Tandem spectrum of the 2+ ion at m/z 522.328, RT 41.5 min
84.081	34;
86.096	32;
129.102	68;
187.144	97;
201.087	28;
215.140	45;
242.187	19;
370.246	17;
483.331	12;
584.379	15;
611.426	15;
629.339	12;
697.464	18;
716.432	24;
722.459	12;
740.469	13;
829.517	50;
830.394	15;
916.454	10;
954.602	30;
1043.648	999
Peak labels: y6 at 716.43 | y7 +L at 829.52 | b2 +TL at 215.14 | b5 +LKQ at 584.38 | b6 +L at 697.46 | b8 +KE at 954.60 | y2-H2O at 201.09 | a2 at 187.14 | prec at 1043.65 | LKQ internal at 370.25 | LLKQ internal at 483.33 | immonium K-NH3 at 84.08 | immonium L/I at 86.10
Candidate: TLLKQLKEA
P(correct): 0.99
Modifications: none | Formula: C47H86N12O14 | Monoisotopic mass: 1042.6386 Da | Explained intensity: 90% | Bonds covered: 5 of 8 | From protein: Asparagine synthetase [glutamine-hydrolyzing] (ASNS, P08243) | Observed mass: 1042.641 Da

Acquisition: The sample material stems from Homo sapiens. The sample: run type: fraction series; strain: SK-N-MC expressing HLA-A*02:01; material: cells; health: Ewing sarcoma; treatment: untreated; extract: HLA class I peptides (bb7.2 immunoprecipitation); fraction: 8. A protease was not used on the sample before the peptides were measured. MS/MS acquired on Orbitrap Fusion.